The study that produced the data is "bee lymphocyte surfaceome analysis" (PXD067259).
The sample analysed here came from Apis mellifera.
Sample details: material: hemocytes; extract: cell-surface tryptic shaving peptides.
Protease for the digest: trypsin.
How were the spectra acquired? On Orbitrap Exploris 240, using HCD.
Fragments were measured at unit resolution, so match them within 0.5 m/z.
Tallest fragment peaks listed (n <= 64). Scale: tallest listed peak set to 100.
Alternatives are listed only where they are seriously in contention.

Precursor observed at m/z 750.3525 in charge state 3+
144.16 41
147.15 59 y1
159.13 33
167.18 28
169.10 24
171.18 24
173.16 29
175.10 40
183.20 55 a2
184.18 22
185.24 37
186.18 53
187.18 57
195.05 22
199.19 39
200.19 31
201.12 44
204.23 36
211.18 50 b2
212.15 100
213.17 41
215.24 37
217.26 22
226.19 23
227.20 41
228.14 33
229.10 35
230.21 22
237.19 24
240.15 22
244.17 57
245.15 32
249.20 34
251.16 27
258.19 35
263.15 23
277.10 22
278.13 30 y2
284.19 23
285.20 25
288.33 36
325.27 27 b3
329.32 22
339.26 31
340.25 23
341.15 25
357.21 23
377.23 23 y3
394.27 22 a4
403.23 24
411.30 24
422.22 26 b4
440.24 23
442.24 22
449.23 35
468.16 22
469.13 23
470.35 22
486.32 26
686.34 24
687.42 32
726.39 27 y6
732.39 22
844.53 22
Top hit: IPNPIQHFEEGNFPDHVMQ
Confidence in the match: possible
Measured neutral mass: 2248.036 Da